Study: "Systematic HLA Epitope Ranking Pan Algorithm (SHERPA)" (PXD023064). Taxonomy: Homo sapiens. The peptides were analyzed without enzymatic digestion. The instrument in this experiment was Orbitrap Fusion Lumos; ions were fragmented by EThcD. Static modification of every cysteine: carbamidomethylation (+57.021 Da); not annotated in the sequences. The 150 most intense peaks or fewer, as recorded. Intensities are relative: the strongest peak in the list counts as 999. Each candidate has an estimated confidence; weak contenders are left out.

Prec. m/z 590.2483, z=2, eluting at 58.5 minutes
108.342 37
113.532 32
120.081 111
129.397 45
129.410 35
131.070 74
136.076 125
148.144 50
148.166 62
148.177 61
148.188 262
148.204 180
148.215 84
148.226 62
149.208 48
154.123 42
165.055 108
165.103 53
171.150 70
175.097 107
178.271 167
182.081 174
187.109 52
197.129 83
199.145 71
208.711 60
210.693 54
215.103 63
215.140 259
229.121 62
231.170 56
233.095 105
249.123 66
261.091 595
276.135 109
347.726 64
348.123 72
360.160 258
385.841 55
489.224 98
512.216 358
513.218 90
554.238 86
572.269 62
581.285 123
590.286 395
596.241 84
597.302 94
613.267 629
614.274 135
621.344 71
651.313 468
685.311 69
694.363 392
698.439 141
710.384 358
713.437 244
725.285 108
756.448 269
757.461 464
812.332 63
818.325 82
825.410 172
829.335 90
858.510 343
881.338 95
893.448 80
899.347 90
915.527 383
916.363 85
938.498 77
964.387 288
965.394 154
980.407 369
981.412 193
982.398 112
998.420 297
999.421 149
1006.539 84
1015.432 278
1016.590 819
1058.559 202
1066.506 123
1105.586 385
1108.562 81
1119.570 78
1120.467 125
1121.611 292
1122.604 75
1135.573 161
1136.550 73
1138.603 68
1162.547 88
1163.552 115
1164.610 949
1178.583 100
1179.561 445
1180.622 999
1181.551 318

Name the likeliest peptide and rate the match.
FTMDTESSVY
Assignment confidence: confident
Other contenders: none

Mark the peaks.
* 120.081 = immonium F
* 136.076 = immonium Y
* 165.103 = c1
* 182.081 = y1
* 249.123 = b2
* 348.123 = internal TMD
* 512.216 = c4
* 513.218 = c4 iso1
* 596.241 = b5
* 613.267 = c5
* 614.274 = c5 iso1
* 685.311 = y6
* 725.285 = b6
* 829.335 = c7
* 881.338 = b8-H2O
* 899.347 = b8
* 916.363 = c8
* 980.407 = b9-H2O
* 981.412 = b9-H2O iso1
* 998.420 = b9
* 999.421 = b9 iso1
* 1015.432 = c9

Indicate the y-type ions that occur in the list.
y1 and y6.

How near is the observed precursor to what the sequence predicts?
Theoretical m/z = 590.2474, thus error = +1.6 ppm.

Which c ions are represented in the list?
c1, c4, c5, c7, c8 and c9.

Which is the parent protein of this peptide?
SWI/SNF-related matrix-associated actin-dependent regulator of chromatin subfamily A member 5 (SMARCA5, O60264), residues 703 to 712.